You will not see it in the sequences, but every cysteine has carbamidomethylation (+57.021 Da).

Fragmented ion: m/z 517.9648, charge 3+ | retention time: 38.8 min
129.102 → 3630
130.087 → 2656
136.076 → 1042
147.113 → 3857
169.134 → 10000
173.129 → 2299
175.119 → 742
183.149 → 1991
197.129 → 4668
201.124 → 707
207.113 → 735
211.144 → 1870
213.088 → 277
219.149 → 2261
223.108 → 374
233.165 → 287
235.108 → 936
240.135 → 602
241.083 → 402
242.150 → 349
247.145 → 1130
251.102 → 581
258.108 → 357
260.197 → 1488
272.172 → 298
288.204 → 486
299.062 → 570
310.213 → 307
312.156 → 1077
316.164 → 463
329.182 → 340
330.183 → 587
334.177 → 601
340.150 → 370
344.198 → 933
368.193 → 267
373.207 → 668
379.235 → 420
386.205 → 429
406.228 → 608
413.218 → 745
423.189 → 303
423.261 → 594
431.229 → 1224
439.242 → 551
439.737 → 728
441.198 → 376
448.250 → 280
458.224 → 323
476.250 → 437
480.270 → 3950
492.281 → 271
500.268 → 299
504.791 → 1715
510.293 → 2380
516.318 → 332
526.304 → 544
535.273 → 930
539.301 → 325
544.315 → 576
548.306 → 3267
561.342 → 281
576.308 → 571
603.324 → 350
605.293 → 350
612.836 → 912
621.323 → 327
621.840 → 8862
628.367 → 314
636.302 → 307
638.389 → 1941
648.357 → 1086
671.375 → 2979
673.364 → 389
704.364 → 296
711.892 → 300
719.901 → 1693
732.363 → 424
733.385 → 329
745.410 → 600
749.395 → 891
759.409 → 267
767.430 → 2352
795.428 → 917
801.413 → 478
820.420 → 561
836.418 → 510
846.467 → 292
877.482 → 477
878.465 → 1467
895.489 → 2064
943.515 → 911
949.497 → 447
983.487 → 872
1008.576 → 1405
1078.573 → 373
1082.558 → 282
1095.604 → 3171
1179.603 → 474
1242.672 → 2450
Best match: LPVFSLQEKSYIK [0.99]
Elemental formula: C74H118N16O20 | Monoisotopic mass: 1550.8708 Da | Explained intensity: 80% | Cleavages seen: 12 of 12 | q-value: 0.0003 | Protein match: Lactase-like protein (LCTL, Q6UWM7) | Taxon: Homo sapiens
Fragment matches:
147.113 → y1
260.197 → y2
423.261 → y3
510.293 → y4
638.389 → y5
767.430 → y6
895.489 → y7
448.250 → y7^2
1008.576 → y8
504.791 → y8^2
1095.604 → y9
548.306 → y9^2
1242.672 → y10
621.840 → y10^2
671.375 → y11^2
719.901 → y12^2
480.270 → y12^3
211.144 → b2
310.213 → b3
544.315 → b5
129.102 → y1-18
130.087 → y1-17
492.281 → y4-18
877.482 → y7-18
878.465 → y7-17
439.242 → y7-18^2
439.737 → y7-17^2
1078.573 → y9-17
539.301 → y9-18^2
612.836 → y10-18^2
526.304 → b5-18
183.149 → a2
516.318 → a5
169.134 → PV-28 internal
173.129 → SL-28 internal
197.129 → PV internal
201.124 → SL internal
207.113 → FS-28 internal
219.149 → VF-28 internal
223.108 → SY-28 internal
235.108 → FS internal
242.150 → LQ internal
247.145 → VF internal
251.102 → SY internal
258.108 → QE internal
316.164 → VFS-18 internal
334.177 → VFS internal
344.198 → PVF internal
368.193 → QEK-18 internal
386.205 → QEK internal
431.229 → PVFS internal
458.224 → SLQE internal
476.250 → FSLQ internal
136.076 → imm. Y
Probably co-isolated: AKELSVMFIETSAK (3+), giving b3 329.182, y4 406.228, y5 535.273, b6 628.367, y6 648.357, b7 759.409, y7 795.428

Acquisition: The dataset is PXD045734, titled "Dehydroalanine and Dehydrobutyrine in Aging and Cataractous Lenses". Sample source (organism): Homo sapiens. The peptides result from digestion with trypsin. Mass spectrometer: Q Exactive. Fragmentation method: HCD.